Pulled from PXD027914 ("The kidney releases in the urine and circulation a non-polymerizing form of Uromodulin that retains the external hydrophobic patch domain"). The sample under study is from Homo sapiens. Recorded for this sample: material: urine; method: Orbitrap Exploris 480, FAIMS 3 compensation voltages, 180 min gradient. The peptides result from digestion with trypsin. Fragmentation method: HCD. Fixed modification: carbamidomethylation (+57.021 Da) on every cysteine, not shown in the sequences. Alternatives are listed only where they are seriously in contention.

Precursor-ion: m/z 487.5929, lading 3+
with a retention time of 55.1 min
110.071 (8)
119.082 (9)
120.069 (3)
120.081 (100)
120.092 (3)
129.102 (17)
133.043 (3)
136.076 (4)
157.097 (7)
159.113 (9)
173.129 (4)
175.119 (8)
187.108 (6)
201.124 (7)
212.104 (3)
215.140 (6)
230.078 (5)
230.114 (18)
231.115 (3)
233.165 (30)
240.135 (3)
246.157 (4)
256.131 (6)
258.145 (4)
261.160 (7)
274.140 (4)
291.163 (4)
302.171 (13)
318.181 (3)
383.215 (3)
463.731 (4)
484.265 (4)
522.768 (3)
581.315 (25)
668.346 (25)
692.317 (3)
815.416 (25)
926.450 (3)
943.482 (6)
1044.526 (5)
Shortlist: {"FLGVTQFSPTHAR": "99%"}
Modifications: none
Bonds covered: 11 of 12
Protein: Thyrotropin-releasing hormone-degrading ectoenzyme (TRHDE, Q9UKU6)
Protein positions: 306-318
Protein's organism: Homo sapiens
Precursor neutral mass: 1459.757 Da
Fragment ions:
110.071 (8) = imm(H)
119.082 (9) = n/a
120.069 (3) = n/a
120.081 (100) = imm(F)
120.092 (3) = n/a
129.102 (17) = internal GV-CO
133.043 (3) = n/a
136.076 (4) = n/a
157.097 (7) = internal GV
159.113 (9) = n/a
173.129 (4) = internal VT-CO
175.119 (8) = y1
187.108 (6) = n/a
201.124 (7) = internal VT
212.104 (3) = internal TQ-H2O
215.140 (6) = n/a
230.078 (5) = n/a
230.114 (18) = internal TQ
231.115 (3) = n/a
233.165 (30) = a2
240.135 (3) = internal GVT-H2O
246.157 (4) = y2
256.131 (6) = n/a
258.145 (4) = internal GVT
261.160 (7) = b2
274.140 (4) = n/a
291.163 (4) = y5++
302.171 (13) = n/a
318.181 (3) = b3
383.215 (3) = y3
463.731 (4) = y8-NH3++
484.265 (4) = y4
522.768 (3) = y9++
581.315 (25) = y5
668.346 (25) = y6
692.317 (3) = n/a
815.416 (25) = y7
926.450 (3) = y8-NH3
943.482 (6) = y8
1044.526 (5) = y9